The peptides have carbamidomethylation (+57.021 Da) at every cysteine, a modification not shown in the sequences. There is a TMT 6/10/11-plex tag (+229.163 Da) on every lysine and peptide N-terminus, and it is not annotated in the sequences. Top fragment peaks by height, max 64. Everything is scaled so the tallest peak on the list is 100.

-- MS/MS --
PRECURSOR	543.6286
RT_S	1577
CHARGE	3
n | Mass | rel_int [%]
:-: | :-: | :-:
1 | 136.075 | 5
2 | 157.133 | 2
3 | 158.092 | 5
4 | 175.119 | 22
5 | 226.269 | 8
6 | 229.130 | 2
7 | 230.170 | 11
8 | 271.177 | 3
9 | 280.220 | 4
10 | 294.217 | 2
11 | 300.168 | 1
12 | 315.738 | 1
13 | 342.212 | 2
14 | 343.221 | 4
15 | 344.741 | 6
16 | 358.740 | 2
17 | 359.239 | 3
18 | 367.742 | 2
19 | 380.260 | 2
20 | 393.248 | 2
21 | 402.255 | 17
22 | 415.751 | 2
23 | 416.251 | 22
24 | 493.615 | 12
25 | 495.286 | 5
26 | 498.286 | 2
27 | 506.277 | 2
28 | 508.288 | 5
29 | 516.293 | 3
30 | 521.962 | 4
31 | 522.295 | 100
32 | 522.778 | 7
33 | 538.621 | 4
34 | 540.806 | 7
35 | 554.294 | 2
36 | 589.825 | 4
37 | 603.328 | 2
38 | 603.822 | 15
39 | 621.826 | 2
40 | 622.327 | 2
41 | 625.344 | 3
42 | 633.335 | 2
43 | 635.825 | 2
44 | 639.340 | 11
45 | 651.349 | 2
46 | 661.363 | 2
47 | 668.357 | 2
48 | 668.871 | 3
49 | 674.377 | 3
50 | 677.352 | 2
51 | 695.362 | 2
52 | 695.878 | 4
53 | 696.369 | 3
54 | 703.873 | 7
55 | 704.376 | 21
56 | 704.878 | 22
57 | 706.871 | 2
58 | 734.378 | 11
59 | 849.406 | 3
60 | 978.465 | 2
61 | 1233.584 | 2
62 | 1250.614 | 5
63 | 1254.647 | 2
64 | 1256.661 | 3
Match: KEDM(+15.99)EYALR, high
Elemental formula: C65[13C]8H119N15[15N]2O22S; Theoretical neutral mass: 1627.8645 Da; Mass error: -0.3 ppm; Intensity explained: 47%; Bonds covered: 7 of 8; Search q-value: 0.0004; From protein: Serine/arginine-rich splicing factor 9 (SRSF9, Q13242); Protein positions: 155-163; Observed mass: 1627.864 Da; Order taken from the database: A7-L8
Ions assigned:
- 522.295: y4
- 175.119: y1
- 416.251: b3++
- 734.378: y6-CH4SO
- 230.170: cleaved tag
- 136.075: Imm-Y
- 158.092: y1-NH3
- 271.177: y2-NH3
- 359.239: y3
- 849.406: y7-CH4SO
- 635.825: b6++
- 554.294: b5++
- 294.217: b1++
- 358.740: b2++
- 651.349: y5
- 633.335: y5-H2O
- 342.212: y3-NH3

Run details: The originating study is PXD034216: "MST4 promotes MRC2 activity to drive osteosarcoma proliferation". organism=Homo sapiens. Sample conditions: strain: SaOS-2; material: osteosarcoma cells; tmt mix: MST4 overexpression and empty vector control, three replicates each. The protein sample was treated with trypsin for digestion. Spectra were acquired by HCD fragmentation; the instrument was Orbitrap Fusion.